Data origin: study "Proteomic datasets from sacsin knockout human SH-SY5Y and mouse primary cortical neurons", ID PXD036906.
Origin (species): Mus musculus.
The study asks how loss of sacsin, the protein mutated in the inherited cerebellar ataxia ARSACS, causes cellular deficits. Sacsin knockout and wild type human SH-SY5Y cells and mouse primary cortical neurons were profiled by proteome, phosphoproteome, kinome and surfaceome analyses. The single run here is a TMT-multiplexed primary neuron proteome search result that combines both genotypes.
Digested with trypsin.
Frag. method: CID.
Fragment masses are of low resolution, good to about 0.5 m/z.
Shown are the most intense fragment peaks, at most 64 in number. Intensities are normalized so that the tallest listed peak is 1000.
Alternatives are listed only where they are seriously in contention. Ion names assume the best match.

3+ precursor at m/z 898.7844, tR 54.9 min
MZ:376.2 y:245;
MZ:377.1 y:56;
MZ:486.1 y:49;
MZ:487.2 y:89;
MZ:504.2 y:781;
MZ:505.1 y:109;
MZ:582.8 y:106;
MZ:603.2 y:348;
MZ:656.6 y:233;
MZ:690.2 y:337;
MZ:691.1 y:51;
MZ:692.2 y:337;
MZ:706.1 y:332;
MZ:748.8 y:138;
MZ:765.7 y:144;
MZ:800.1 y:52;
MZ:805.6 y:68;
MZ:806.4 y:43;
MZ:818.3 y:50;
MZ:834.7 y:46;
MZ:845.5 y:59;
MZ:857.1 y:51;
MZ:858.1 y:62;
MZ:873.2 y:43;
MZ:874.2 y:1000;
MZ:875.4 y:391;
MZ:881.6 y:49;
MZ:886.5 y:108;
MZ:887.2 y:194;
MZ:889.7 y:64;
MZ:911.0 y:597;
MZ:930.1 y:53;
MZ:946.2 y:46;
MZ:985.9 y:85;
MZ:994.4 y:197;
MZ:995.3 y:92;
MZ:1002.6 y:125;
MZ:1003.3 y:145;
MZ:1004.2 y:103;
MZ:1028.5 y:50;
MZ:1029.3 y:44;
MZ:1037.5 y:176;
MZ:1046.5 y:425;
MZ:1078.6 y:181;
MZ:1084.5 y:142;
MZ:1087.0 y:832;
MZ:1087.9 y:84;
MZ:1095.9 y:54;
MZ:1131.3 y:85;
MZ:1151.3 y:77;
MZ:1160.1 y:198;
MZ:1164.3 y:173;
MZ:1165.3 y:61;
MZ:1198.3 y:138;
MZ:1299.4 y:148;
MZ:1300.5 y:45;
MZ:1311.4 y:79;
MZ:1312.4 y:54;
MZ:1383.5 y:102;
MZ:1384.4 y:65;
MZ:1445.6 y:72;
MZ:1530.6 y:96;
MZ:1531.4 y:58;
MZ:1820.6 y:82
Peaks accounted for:
y(1): 376.2
y(1) M+1: 377.1
y(2)-NH3: 487.2
y(2): 504.2
y(2) M+1: 505.1
y(8)²⁺: 582.8
y(3): 603.2
b(11)²⁺ or y(9)²⁺: 656.6
y(4): 690.2
y(4) M+1: 691.1
b(12)²⁺ or y(10)²⁺: 692.2
b(4): 706.1
y(12)²⁺: 748.8
b(13)²⁺: 765.7
y(13)²⁺: 805.6
y(5): 818.3
b(6): 874.2
y(15)²⁺: 911.0
y(16)²⁺: 946.2
y(17)-H2O²⁺: 985.9
b(17)²⁺: 1003.3
b(18)-H2O²⁺: 1037.5
b(18)²⁺: 1046.5
b(8): 1084.5
b(19)-H2O²⁺: 1087.0
b(19)²⁺: 1095.9
b(20)²⁺: 1160.1
y(8): 1164.3
y(8) M+1: 1165.3
b(9): 1198.3
y(9): 1311.4
b(12): 1383.5
b(12) M+1: 1384.4
b(13): 1530.6
b(13) M+1: 1531.4
y(15): 1820.6
Possible identities:
  [TMT6plex]-TC[Carbamidomethyl]TNPAPLNGGAFC[Carbamidomethyl]EGQSVQK[TMT6plex] - 0.99
PTMs: a TMT 6/10/11-plex tag on the N-terminus, carbamidomethylation on C2, carbamidomethylation on C14 and a TMT 6/10/11-plex tag on K21
Share of listed intensity explained: 75%
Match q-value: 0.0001
Species: Mus musculus
Stretches of unproven order: T1-N4, P7-L8, G10-A12, C14-G16